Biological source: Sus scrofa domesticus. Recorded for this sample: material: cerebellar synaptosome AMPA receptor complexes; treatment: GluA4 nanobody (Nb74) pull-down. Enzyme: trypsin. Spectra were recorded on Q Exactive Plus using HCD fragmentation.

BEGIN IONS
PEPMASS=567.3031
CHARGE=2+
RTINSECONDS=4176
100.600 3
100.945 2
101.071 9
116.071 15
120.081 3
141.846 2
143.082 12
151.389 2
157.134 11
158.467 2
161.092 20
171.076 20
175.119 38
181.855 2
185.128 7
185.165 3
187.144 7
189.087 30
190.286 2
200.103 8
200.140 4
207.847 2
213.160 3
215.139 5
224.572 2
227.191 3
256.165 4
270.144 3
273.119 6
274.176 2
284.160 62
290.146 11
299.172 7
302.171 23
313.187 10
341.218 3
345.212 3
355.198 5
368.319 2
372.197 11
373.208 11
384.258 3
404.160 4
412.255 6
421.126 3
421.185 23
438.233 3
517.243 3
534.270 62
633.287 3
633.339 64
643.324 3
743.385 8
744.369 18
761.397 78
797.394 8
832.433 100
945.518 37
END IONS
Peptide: STLAQVIMDR, very high, 99%
Theoretical neutral mass: 1132.5910 Da
Cleavages seen: 8 of 9
Precursor neutral mass: 1132.592 Da
Order not fixed by the main ion series: S1-T2
Marked peaks:
175.119: y1
290.146: y2
421.185: y3
534.270: y4
633.339: y5
761.397: y6
832.433: y7
945.518: y8
189.087: b2
302.171: b3
373.208: b4
273.119: y2-NH3
404.160: y3-NH3
517.243: y4-NH3
743.385: y6-H2O
744.369: y6-NH3
372.197: y6-H2O++
171.076: b2-H2O
284.160: b3-H2O
355.198: b4-H2O
161.092: a2
274.176: a3
345.212: a4
157.134: int. LA-CO
185.128: int. LA
185.165: int. VI-CO
187.144: int. TL-CO
200.103: int. AQ
213.160: int. VI
215.139: int. TL
299.172: int. AQV
313.187: int. LAQ
341.218: int. QVI
412.255: int. LAQV
101.071: Q immonium